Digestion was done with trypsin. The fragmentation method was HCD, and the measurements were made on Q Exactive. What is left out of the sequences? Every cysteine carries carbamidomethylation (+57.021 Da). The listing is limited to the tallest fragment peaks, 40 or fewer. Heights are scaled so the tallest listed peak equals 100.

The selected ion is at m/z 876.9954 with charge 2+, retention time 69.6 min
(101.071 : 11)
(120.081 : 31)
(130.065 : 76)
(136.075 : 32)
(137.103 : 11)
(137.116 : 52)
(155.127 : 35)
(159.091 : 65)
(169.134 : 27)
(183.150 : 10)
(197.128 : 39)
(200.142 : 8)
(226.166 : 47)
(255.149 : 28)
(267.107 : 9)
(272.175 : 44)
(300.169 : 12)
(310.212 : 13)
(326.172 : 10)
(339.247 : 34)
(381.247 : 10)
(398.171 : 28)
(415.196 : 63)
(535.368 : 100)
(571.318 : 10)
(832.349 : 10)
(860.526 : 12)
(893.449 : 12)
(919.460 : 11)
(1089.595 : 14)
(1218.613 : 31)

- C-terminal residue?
  Lysine, i.e. K.

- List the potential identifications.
  WLDLK[Label:13C(6)15N(2)]DNPLDPVLAK[Label:13C(6)15N(2)] 99%

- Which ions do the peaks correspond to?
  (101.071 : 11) ?
(120.081 : 31) ?
(130.065 : 76) ?
(136.075 : 32) ?
(137.103 : 11) ?
(137.116 : 52) y1-H2O
(155.127 : 35) y1
(159.091 : 65) imm W
(169.134 : 27) internal PV-CO
(183.150 : 10) ?
(197.128 : 39) internal PV
(200.142 : 8) ?
(226.166 : 47) y2
(255.149 : 28) ?
(267.107 : 9) ?
(272.175 : 44) a2
(300.169 : 12) b2
(310.212 : 13) internal PVL
(326.172 : 10) internal PLD
(339.247 : 34) y3
(381.247 : 10) internal PVLA
(398.171 : 28) ?
(415.196 : 63) b3
(535.368 : 100) y5
(571.318 : 10) ?
(832.349 : 10) ?
(860.526 : 12) y8
(893.449 : 12) b7
(919.460 : 11) ?
(1089.595 : 14) y10
(1218.613 : 31) b10